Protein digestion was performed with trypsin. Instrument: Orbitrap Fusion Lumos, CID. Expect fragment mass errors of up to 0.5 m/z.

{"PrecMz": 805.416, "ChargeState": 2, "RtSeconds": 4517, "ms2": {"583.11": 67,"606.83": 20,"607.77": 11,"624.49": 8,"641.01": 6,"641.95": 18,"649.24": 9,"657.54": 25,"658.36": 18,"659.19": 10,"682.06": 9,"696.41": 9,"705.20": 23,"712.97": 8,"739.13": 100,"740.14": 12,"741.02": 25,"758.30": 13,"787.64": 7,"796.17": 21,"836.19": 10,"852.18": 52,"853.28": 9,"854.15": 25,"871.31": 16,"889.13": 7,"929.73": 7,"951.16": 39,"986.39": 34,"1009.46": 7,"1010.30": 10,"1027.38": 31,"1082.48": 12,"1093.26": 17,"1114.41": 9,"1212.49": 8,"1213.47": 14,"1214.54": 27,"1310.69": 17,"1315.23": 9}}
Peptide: SLVNNMVIGVSEGYK
ID confidence: near certain, 99%
Competing matches: n/a
Intensity explained: 57% | Measured neutral mass: 1608.817 Da | Order not shown by the fragments: S1-L2, E12-K15
Ions assigned: 739.13 is y7, 583.11 is y5, 852.18 is y8, 951.16 is y9, 1027.38 is b10, 705.20 is y13(2+), 796.17 is p-18(2+), 641.95 is b6-17, 1310.69 is y12, 871.31 is b8, 758.30 is b7, 1082.48 is y10, 1010.30 is b10-17, 1114.41 is b11, 682.06 is y6, 1009.46 is b10-18, 641.01 is b6-18